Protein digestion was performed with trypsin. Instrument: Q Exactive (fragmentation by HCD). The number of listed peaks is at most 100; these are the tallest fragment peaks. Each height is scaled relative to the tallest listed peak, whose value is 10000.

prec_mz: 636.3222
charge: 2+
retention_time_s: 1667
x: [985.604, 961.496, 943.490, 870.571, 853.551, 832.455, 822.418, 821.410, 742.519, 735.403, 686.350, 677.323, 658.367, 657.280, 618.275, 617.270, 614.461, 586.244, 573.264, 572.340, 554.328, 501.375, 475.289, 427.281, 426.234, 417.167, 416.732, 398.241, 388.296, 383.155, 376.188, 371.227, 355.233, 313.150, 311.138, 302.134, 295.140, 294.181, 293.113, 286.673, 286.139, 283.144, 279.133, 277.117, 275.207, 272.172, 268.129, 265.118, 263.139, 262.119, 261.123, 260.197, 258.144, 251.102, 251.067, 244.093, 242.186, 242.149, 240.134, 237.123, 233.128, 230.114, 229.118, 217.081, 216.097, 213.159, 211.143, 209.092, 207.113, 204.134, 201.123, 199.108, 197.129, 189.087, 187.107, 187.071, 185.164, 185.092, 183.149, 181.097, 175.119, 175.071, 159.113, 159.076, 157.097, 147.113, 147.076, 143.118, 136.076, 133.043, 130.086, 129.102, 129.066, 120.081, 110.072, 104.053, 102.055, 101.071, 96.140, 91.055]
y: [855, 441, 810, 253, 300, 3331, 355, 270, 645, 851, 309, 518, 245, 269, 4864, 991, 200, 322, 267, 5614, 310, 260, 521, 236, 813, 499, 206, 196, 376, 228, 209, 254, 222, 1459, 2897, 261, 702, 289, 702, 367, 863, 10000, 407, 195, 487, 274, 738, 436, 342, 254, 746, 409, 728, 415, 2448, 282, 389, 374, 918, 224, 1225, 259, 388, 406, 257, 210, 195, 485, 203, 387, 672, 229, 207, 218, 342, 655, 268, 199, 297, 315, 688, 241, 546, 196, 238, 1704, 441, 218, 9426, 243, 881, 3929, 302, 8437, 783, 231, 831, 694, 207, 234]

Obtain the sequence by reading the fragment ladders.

Precursor neutral mass is 1270.630 Da (m/z 636.3222, charge state 2+).

The y ions, taken from the C-terminus, build up from water plus a proton (19.018):
y1 147.113: +128.095 = K
y2 260.197: +113.084 = L/I
y4 475.289: +215.092 = a gap that could be N + T, or Q + S
y5 572.340: +97.051 = P
y6 735.403: +163.063 = Y
y7 832.455: +97.052 = P
y8 961.496: +129.041 = E
Mass difference, last y ion to MH+: 310.14 = a gap that could be F + Y

The steps fix {310.14}EPYP{215.092}LK, where a mass stands for residues that they leave open. Leu and Ile weigh the same, so both are written L.

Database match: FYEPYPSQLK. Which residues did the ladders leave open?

310.14: FY, 310.132 by calculation
215.092: SQ, 215.091 by calculation
Peptide mass: 1270.623 Da (calculated).

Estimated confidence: very strong, 99%
Fragment ions: 147.113 y1 +K, 260.197 y2 +L, 475.289 y4 +SQ, 572.340 y5 +P, 286.673 y5++, 735.403 y6 +Y, 832.455 y7 +P, 416.732 y7++, 961.496 y8 +E, 311.138 b2 +FY, 129.102 y1-H2O, 130.086 y1-NH3, 242.186 y2-H2O, 371.227 y3-NH3, 554.328 y5-H2O, 943.490 y8-H2O, 283.144 a2, 157.097 PS-CO internal, 185.092 PS internal, 216.097 SQ internal, 233.128 PY-CO internal, 242.149 QL internal, 261.123 PY internal, 265.118 YE-CO internal, 293.113 YE internal, 295.140 PSQ-H2O internal, 313.150 PSQ internal, 426.234 PSQL internal, 573.264 PYPSQ internal, 686.350 PYPSQL internal, 101.071 imm Q, 102.055 imm E, 120.081 imm F, 136.076 imm Y